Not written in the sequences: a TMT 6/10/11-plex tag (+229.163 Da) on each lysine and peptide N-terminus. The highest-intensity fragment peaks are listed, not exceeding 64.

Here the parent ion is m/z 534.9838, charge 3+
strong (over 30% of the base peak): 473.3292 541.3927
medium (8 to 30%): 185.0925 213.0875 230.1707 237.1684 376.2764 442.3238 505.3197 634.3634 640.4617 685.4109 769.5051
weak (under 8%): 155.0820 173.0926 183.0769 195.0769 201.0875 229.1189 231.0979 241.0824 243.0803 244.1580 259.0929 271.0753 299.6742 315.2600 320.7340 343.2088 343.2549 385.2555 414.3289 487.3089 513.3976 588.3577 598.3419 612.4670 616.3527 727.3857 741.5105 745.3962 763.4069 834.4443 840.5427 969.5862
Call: IVVVEAEEEK (prob. 99%)
Modified residues: only the fixed ones | Precursor mass error: +0.9 ppm | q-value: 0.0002 | Protein match: Titin (sls, Q9I7U4) | Protein positions: 15387-15396 | Organism: Drosophila melanogaster | Measured neutral mass: 1601.930 Da
Marked peaks: 173.09 = internal EA-CO, 183.08 = internal EA-H2O, 201.09 = internal EA, 229.12 = internal VE, 230.17 = cleaved tag, 231.10 = internal EE-CO, 241.08 = internal EE-H2O, 244.16 = y2-H2O++, 259.09 = internal EE, 315.26 = a1, 343.25 = b1, 376.28 = y1, 414.33 = a2, 442.32 = b2, 487.31 = y2-H2O, 505.32 = y2, 513.40 = a3, 541.39 = b3, 612.47 = a4, 616.35 = y3-H2O, 634.36 = y3, 640.46 = b4, 741.51 = a5, 745.40 = y4-H2O, 763.41 = y4, 769.51 = b5, 834.44 = y5, 840.54 = b6, 969.59 = b7

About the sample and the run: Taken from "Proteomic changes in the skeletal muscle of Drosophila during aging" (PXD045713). The sample derives from Drosophila melanogaster. Recorded for this sample: run type: fraction series; strain: w1118; material: thorax (skeletal muscle), male; mixed conditions: age 1 week and 8 weeks; fraction: 12. For digestion, trypsin was used. Setup: Orbitrap Fusion, HCD.